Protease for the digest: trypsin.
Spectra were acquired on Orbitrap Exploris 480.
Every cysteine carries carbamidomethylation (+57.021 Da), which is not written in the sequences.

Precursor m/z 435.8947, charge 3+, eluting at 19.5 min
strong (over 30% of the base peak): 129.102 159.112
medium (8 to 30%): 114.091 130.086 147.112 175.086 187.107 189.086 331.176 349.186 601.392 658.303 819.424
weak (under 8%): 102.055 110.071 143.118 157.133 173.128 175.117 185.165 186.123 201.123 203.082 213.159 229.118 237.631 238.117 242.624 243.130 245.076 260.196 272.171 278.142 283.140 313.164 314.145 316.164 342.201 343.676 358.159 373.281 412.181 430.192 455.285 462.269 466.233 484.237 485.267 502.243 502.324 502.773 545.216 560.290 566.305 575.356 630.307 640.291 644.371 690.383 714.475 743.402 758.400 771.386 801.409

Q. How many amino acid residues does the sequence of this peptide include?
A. 11 residues in total.

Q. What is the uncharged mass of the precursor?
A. A neutral mass of 1304.662 Da follows from (m/z − 1.00728) × 3.

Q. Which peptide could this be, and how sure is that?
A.
1. SVDGKEDLIW[Oxidation]K	90%

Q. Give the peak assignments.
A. {"147.112": "y1", "349.186": "y2", "462.269": "y3", "575.356": "y4", "690.383": "y5", "819.424": "y6", "502.773": "y8++", "560.290": "y9++", "187.107": "b2", "129.102": "y1-H2O", "130.086": "y1-NH3", "331.176": "y2-H2O", "801.409": "y6-H2O", "159.112": "a2", "342.201": "internal DLI", "358.159": "internal EDL", "430.192": "internal DGKE", "102.055": "imm E"}

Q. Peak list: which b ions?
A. b2.